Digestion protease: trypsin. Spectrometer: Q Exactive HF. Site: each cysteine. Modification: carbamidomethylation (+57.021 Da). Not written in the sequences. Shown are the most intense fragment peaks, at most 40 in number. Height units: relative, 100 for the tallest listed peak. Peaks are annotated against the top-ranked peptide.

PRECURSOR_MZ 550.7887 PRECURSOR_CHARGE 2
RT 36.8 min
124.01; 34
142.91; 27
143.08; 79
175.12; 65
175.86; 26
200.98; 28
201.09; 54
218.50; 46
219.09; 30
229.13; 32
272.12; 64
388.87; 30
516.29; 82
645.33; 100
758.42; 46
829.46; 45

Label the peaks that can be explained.
| m/z | ion |
|---|---|
| 143.08 | b2 |
| 175.12 | y1 |
| 201.09 | AE internal |
| 272.12 | b3 |
| 516.29 | y5 |
| 645.33 | y6 |
| 758.42 | y7 |
| 829.46 | y8 |

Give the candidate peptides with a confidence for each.
- AAEALEGGINR (0.99)

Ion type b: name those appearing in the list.
b2 and b3.